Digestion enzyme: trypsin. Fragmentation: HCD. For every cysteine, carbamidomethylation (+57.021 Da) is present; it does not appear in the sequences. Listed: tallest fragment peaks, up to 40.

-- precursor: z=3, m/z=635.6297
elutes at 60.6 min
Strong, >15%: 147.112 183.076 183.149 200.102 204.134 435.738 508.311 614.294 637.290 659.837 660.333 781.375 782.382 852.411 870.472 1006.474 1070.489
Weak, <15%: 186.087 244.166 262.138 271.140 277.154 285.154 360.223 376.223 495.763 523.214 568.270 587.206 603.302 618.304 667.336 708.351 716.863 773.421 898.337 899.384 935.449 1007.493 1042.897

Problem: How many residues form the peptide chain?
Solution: 19 residues long.

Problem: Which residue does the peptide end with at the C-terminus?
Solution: Lysine, written K.

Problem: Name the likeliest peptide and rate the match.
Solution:
- GM(+15.99)HMNPVDHPLGGGEGVGK - 90%
- GMHM(+15.99)NPVDHPLGGGEGVGK - 10%
Too few site-determining ions to place the modification firmly.

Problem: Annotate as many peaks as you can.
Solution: 147.112 (y_1) | 204.134 (y_2) | 360.223 (y_4) | 603.302 (y_7) | 660.333 (y_8) | 773.421 (y_9) | 870.472 (y_10) | 435.738 (y_10^2) | 659.837 (y_14^2) | 716.863 (y_15^2) | 782.382 (y_16^2) | 587.206 (b_5) | 495.763 (y_11-NH3^2) | 708.351 (y_15-NH3^2) | 614.294 (parent-CH4SO^3) | 285.154 (int. LGGG)

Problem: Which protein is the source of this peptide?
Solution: Large ribosomal subunit protein uL2 (rplB, Q6MJ17, Bdellovibrio bacteriovorus), residues 222 to 240.

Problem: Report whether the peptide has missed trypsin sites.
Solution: No missed sites.

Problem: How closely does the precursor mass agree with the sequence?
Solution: By calculation the m/z is 635.6296, which means an error of +0.2 ppm.

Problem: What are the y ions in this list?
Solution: y1, y2, y4, y7, y8, y9, y10, y14, y15 and y16.